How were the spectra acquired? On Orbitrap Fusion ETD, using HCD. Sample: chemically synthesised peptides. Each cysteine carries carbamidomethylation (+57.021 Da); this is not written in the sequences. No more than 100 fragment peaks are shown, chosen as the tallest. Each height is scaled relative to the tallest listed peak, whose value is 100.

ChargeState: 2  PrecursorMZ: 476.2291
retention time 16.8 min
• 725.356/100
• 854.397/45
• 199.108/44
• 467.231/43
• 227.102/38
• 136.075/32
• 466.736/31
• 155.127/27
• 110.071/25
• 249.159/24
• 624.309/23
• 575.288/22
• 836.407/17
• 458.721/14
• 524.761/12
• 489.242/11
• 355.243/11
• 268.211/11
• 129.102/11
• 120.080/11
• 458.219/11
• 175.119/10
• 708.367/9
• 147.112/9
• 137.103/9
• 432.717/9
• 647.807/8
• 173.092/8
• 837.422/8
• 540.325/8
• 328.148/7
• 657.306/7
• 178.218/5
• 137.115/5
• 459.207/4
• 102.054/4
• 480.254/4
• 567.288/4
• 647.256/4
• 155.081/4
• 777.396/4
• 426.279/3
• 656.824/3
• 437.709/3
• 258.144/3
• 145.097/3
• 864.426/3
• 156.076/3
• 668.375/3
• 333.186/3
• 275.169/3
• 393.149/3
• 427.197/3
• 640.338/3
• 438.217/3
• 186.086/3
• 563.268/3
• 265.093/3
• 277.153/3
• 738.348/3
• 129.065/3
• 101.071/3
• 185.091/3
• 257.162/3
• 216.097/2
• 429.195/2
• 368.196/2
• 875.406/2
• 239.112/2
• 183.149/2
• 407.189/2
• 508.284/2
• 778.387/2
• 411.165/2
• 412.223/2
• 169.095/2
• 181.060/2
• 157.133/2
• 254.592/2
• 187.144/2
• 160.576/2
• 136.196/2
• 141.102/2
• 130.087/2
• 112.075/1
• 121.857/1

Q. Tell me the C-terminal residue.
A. Arginine, written R.

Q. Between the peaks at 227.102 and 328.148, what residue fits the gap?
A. The gap is 101.046, which matches threonine (T), residue mass 101.048.

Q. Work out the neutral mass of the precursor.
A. The expression (m/z − 1.00728) × 2 evaluates to 950.444 Da.

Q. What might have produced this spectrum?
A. {"PETGSFGTR": 0.99}

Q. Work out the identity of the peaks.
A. 725.356 -> y7, 854.397 -> y8, 199.108 -> a2, 227.102 -> b2, 624.309 -> y6, 120.080 -> imm F, 175.119 -> y1, 328.148 -> b3, 102.054 -> imm E, 480.254 -> y4, 567.288 -> y5, 333.186 -> y3

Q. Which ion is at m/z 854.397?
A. For m/z 854.397, the assignment is y8: the last 8 residues (ETGSFGTR), charge 1+.

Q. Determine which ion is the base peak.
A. Peak m/z 725.356 -> y7: the last 7 residues (TGSFGTR), charge 1+.

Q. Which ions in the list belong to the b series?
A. b2 and b3.

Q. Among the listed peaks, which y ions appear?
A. y1, y3, y4, y5, y6, y7 and y8.